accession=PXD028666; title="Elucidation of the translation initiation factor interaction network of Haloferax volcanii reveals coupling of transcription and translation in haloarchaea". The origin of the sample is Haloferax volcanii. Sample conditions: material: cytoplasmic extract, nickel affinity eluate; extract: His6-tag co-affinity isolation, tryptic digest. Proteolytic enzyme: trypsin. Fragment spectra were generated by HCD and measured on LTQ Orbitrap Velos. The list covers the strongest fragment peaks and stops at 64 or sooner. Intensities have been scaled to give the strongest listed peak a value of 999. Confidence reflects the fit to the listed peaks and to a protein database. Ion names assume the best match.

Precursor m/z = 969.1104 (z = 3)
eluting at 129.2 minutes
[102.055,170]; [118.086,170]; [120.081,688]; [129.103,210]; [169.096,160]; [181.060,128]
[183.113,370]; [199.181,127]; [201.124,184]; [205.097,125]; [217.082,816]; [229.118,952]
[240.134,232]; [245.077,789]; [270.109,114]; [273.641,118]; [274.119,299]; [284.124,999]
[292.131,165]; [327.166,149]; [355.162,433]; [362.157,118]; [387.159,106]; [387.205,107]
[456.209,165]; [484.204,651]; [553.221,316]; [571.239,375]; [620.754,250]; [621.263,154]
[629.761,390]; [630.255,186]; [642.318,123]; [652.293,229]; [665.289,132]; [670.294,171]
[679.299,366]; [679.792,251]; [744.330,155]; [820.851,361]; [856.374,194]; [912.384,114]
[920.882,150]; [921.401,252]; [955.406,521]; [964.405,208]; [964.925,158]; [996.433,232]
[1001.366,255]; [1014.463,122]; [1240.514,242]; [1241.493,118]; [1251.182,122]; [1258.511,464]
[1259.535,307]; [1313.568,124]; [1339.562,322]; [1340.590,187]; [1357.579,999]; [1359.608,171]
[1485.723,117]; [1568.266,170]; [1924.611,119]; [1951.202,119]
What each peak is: 118.086 = y1 +V, 362.157 = y3 +DE, 744.330 = b6, 1258.511 = b10, 629.761 = b10++, 1357.579 = b11 +V, 679.299 = b11++, 820.851 = b14++ +PAD, 856.374 = b15++ +A, 920.882 = b16++ +E, 964.405 = b17++ +S, 229.118 = y2-H2O, 240.134 = b2-H2O, 1240.514 = b10-H2O, 1241.493 = b10-NH3, 620.754 = b10-H2O++, 1339.562 = b11-H2O, 670.294 = b11-H2O++, 912.384 = b16-NH3++, 955.406 = b17-H2O++, 102.055 = a1, 169.096 = internal PA, 183.113 = internal SL-H2O, 201.124 = internal SL, 205.097 = internal FG, 217.082 = internal ES, 245.077 = internal DE, 274.119 = internal FGS-H2O, 284.124 = internal PAD, 292.131 = internal FGS, 355.162 = internal PADA, 484.204 = internal PADAE, 571.239 = internal PADAES, 120.081 = imm. F
Candidates:
1. EKGEHYHDFDVPADAESVFGSLIDEV (90%)
PTMs: none; Molecular formula: C129H185N31O46; Calculated monoisotopic mass: 2904.3090 Da; Precursor neutral mass: 2904.309 Da